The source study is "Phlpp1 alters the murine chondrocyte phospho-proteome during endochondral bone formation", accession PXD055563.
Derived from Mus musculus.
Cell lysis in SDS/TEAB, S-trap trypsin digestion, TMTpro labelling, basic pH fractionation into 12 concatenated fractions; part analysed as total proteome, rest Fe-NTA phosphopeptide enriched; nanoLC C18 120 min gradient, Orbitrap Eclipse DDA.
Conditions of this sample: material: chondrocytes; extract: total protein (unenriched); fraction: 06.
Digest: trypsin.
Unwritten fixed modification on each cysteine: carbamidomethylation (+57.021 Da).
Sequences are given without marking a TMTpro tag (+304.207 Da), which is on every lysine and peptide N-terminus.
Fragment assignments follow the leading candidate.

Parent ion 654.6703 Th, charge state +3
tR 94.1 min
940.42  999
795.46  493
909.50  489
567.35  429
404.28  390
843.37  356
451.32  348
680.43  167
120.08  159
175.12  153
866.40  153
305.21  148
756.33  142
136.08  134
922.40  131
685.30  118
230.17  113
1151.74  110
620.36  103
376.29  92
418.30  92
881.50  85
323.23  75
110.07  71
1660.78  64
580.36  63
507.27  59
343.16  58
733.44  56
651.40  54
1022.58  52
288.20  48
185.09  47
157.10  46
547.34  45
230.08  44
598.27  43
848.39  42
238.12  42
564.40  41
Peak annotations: 175.12 y1 +R, 598.27 y4 +MYE, 685.30 y5 +S, 756.33 y6 +A, 843.37 y7 +S, 940.42 y8 +P, 404.28 b1 +V, 567.35 b2 +Y, 680.43 b3 +L, 795.46 b4 +D, 909.50 b5 +N, 1022.58 b6 +L, 922.40 y8-H2O, 376.29 a1, 881.50 a5, 157.10 int. PS-CO, 185.09 int. PS, 230.08 int. DN, 343.16 int. LDN, 136.08 imm Y, 305.21 intact tag
Best match: VYLDNLPSASMYER - 99%
PTMs: only the fixed ones | Formula: C81[13C]7H137N19[15N]2O27S | Mass error: +0.1 ppm | Matched intensity: 73% | Bonds covered: 11 of 13 | Protein's organism: Mus musculus | Order not shown by the fragments: M11-E13